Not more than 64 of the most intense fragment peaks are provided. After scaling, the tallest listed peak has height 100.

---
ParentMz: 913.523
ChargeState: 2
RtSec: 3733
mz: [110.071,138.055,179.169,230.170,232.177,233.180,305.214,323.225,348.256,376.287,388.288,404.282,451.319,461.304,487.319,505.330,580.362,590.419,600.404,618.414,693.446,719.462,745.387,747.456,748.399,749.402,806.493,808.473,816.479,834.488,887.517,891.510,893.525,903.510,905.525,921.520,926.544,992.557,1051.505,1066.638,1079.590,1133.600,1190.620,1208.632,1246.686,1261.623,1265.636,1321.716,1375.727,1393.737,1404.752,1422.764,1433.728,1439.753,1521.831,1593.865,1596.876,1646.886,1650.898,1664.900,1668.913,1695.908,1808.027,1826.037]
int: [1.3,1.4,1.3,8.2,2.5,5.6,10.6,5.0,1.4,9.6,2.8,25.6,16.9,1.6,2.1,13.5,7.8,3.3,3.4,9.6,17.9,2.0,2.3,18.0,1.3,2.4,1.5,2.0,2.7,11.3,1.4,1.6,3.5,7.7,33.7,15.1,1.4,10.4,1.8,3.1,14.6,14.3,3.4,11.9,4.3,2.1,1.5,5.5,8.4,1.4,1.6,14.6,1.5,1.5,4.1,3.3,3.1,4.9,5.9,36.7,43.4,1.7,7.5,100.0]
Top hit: [+304.2071]-VTIESSPDLEK[+304.2071], firm
Formula: C68[13C]14H138N14[15N]4O27; Theoretical neutral mass: 1825.0330 Da; Intensity explained: 71%; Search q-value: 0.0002; Precursor neutral mass: 1825.031 Da
Peak assignments:
tag ion: 305.214
a(1): 376.287
b(1): 404.282
y(1): 451.319
b(2)-H2O: 487.319
b(2): 505.330
y(2): 580.362
a(3): 590.419
b(3)-H2O: 600.404
b(3): 618.414
y(3): 693.446
a(4): 719.462
b(4): 747.456
a(5): 806.493
y(4): 808.473
b(5)-H2O: 816.479
b(5): 834.488
y(5)-H2O: 887.517
a(6): 893.525
b(6)-H2O: 903.510
y(5): 905.525
b(6): 921.520
y(6): 992.557
y(7): 1079.590
b(8): 1133.600
y(8)-H2O: 1190.620
y(8): 1208.632
b(9): 1246.686
y(9): 1321.716
b(10): 1375.727
y(10)-H2O: 1404.752
y(10): 1422.764
p: 1826.037

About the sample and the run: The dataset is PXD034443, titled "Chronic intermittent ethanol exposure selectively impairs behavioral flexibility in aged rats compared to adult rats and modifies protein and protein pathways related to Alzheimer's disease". The sample material stems from Rattus norvegicus. The sample: material: hippocampus; time: aged (70 weeks old at start); tmt mix: ethanol gavage and water gavage rats; fraction: 21. Enzyme used for proteolysis: trypsin. The instrument in this experiment was Q Exactive HF.